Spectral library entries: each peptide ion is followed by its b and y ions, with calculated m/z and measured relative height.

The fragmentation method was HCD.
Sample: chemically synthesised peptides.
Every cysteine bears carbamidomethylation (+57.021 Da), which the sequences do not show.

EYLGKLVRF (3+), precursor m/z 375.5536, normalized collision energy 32
(719.456,306) y6
(662.435,61) y5
(534.340,1000) y4
(421.256,446) y3
(416.774,112) y7++
(360.232,229) y6++
(331.721,51) y5++
(322.187,116) y2
(166.086,33) y1

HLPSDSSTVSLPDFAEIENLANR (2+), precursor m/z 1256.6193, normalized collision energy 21
(1962.977,66) y18
(1588.797,149) y14
(1501.765,62) y13
(1388.680,353) y12
(1336.638,135) b13
(1188.090,98) y22++
(1176.601,153) y10
(1131.548,1000) y21++
(1124.558,261) b11
(924.442,155) b9
(829.453,43) y7
(716.369,57) y6
(587.326,66) y5
(550.262,249) b5
(360.199,41) y3
(251.150,246) b2

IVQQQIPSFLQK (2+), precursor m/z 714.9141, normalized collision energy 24
(1282.715,13) b11
(1216.668,103) y10
(1154.657,23) b10
(1088.610,213) y9
(1041.573,26) b9
(960.551,191) y8
(894.504,7) b8
(832.493,237) y7
(807.472,6) b7
(719.409,1000) y6
(710.420,308) b6
(658.372,61) y11++
(622.356,29) y5
(608.838,362) y10++
(597.336,185) b5
(544.809,24) y9++
(535.324,22) y4
(469.277,63) b4
(388.255,42) y3
(341.218,156) b3
(275.171,42) y2
(213.160,98) b2
(147.113,37) y1

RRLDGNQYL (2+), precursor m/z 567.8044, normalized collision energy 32
(840.443,107) b7
(712.385,144) b6
(598.342,59) b5
(594.288,48) y5
(541.320,506) b4
(502.257,547) b8++
(426.294,37) b3
(423.224,45) y3
(420.725,877) b7++
(356.696,384) b6++
(313.210,76) b2
(295.165,324) y2
(271.164,1000) b4++
(132.102,128) y1

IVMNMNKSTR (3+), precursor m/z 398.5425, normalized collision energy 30
(981.460,84) y8
(850.420,636) y7
(736.377,491) y6
(605.337,612) y5
(540.768,330) y9++
(491.294,247) y4
(491.234,1000) y8++
(425.714,315) y7++
(368.692,208) y6++
(363.199,475) y3
(213.160,205) b2
(175.119,470) y1

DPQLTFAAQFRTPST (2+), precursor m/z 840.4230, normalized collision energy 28
(1467.759,58) y13
(1376.696,125) b12
(1339.700,275) y12
(1275.648,76) b11
(1226.616,1000) y11
(1125.569,694) y10
(1119.547,31) b10
(978.500,622) y9
(972.479,51) b9
(907.463,583) y8
(844.420,116) b8
(836.426,336) y7
(782.910,99) y14++
(780.894,33) b14++
(773.383,206) b7
(737.378,11) b13++
(734.383,22) y13++
(708.367,376) y6
(702.346,100) b6
(688.852,32) b12++
(638.328,22) b11++
(613.812,9) y11++
(563.288,16) y10++
(561.299,260) y5
(555.277,393) b5
(454.235,512) y8++
(454.230,512) b4
(405.198,123) y4
(341.146,665) b3
(304.150,313) y3
(213.087,86) b2
(207.098,27) y2
(120.066,9) y1

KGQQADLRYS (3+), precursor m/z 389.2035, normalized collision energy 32
(724.362,121) y6
(653.325,723) y5
(538.298,1000) y4
(442.241,167) b4
(425.214,579) y3
(314.182,238) b3
(186.124,151) b2
(106.050,258) y1